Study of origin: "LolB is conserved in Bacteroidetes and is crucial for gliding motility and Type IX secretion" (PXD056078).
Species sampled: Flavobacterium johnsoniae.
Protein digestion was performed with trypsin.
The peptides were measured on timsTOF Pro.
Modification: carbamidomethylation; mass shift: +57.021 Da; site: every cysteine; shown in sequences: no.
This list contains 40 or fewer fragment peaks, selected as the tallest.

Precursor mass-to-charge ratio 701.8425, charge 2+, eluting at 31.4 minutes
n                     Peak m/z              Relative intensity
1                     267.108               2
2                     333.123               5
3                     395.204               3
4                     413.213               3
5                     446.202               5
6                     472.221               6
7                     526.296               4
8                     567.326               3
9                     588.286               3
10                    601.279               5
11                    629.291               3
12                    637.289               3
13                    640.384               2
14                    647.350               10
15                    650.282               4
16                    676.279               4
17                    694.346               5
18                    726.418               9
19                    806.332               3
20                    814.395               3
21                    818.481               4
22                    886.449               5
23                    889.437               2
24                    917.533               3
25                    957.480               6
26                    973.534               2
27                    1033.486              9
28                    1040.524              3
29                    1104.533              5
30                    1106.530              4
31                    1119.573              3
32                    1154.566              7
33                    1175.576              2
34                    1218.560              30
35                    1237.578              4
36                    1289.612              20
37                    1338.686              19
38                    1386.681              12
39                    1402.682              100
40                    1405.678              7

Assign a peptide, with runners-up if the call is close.
LANM(ox)ACSLIEHK (confidence 99%)

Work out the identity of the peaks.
{"333.123": "int ANM(ox)", "395.204": "y3-H2O", "413.213": "y3", "446.202": "b4", "526.296": "y4", "601.279": "y10-NH3 2+", "726.418": "y6", "886.449": "y7", "957.480": "y8", "1040.524": "y9-CH4SO", "1104.533": "y9", "1154.566": "y10-CH4SO", "1218.560": "y10", "1289.612": "y11", "1402.682": "precursor"}

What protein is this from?
Large ribosomal subunit protein bL17 (rplQ, A5FN14), residues 21 to 32.

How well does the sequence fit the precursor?
Compared with the calculated m/z (701.8445), the error amounts to -2.9 ppm.

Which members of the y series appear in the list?
y3, y4, y6, y7, y8, y9, y10 and y11.